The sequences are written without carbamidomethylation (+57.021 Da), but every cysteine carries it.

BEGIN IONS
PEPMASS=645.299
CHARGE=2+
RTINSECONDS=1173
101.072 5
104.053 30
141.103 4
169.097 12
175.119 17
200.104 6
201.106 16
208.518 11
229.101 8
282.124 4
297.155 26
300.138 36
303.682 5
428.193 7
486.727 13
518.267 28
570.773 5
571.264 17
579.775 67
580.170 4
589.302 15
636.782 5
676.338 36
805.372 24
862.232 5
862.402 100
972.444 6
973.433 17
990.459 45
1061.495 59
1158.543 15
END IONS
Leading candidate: MPAQGESAGSAQR, 99%
Theoretical neutral mass: 1288.5830 Da
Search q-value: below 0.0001
Protein match: Tol-Pal system protein TolB (tolB, A0A124LB49)
Stretches of unproven order: G9-Q12
Assignments: 175.119: y1 | 518.267: y5 | 589.302: y6 | 676.338: y7 | 805.372: y8 | 862.402: y9 | 990.459: y10 | 1061.495: y11 | 1158.543: y12 | 579.775: y12++ | 229.101: b2 | 300.138: b3 | 428.193: b4 | 972.444: y10-H2O | 973.433: y10-NH3 | 486.727: y10-H2O++ | 570.773: y12-H2O++ | 571.264: y12-NH3++ | 282.124: b3-H2O | 201.106: a2 | 636.782: p-NH3++ | 141.103: int(PA-CO) | 169.097: int(PA) | 200.104: int(AQ) | 297.155: int(PAQ) | 101.072: imm(Q) | 104.053: imm(M)

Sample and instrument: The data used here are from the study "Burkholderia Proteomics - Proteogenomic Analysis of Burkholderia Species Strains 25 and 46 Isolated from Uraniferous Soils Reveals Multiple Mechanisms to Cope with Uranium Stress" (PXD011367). Biological source: Burkholderia sp. H5.7(2011). Recorded for this sample: strain: SRS-46; genome: SAMN08567954; material: cells; treatment: uranyl nitrate; dose: 1000 µM uranium; time: 1 day; medium: 4 M medium with 0.04% yeast extract. Proteins were digested with trypsin. Measured on Q Exactive.